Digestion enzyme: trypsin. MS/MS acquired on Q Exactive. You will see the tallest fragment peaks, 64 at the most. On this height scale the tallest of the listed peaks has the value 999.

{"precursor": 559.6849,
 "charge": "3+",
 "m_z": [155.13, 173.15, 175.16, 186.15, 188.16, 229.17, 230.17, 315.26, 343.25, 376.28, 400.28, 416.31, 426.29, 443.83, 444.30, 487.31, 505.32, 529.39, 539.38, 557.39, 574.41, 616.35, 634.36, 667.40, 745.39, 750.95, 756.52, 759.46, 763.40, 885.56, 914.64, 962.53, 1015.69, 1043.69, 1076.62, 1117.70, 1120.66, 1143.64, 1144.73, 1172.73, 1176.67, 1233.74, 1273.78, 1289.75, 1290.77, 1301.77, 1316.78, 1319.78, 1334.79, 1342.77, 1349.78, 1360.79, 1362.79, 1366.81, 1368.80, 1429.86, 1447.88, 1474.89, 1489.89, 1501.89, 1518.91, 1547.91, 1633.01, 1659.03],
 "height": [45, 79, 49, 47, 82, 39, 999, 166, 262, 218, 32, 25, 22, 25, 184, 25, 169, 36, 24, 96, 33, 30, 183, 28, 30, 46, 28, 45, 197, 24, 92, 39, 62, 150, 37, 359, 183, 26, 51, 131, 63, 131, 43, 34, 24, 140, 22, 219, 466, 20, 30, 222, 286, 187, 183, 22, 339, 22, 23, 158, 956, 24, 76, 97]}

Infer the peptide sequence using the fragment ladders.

Given a precursor m/z of 559.6849 and a charge of 3+, the neutral mass equals 1676.033 Da.

y-ion series, C-terminus onward, starting at 19.018 (water plus a proton):
y1 376.28: +357.26 = K(+229.16)
y2 505.32: +129.04 = E
y3 634.36: +129.04 = E
y4 763.40: +129.04 = E
y5 1120.66: +357.26 = K(+229.16)
y6 1233.74: +113.08 = L/I
y7 1334.79: +101.05 = T
Step from the last y ion to MH+: 342.25 = L/I with the terminal +229.16

From a start of one proton (1.007), the b ions read from the N-terminal end:
b1 343.25: +342.24 = L/I with the terminal +229.16
b2 444.30: +101.05 = T
b3 557.39: +113.09 = L/I
b4 914.64: +357.25 = K(+229.16)
b5 1043.69: +129.05 = E
b6 1172.73: +129.04 = E
b7 1301.77: +129.04 = E
What is left from the last b ion to MH+ less water: 357.26 = K(+229.16)

This spectrum was matched to [TMT6plex]-LTIK[TMT6plex]EEEK[TMT6plex], which has a computed mass of 1676.033 Da. These steps cannot tell L from I.

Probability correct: 99%
Annotated peaks: 376.28 = y1+, 505.32 = y2+, 634.36 = y3+, 763.40 = y4+, 1120.66 = y5+, 1233.74 = y6+, 1334.79 = y7+, 343.25 = b1+, 444.30 = b2+, 557.39 = b3+, 914.64 = b4+, 1043.69 = b5+, 1172.73 = b6+, 1301.77 = b7+, 487.31 = y2-H2O+, 616.35 = y3-H2O+, 745.39 = y4-H2O+, 1316.78 = y7-H2O+, 426.29 = b2-H2O+, 539.38 = b3-H2O+, 315.26 = a1+, 416.31 = a2+, 529.39 = a3+, 1015.69 = a5+, 1144.73 = a6+, 1273.78 = a7+, 230.17 = tag ion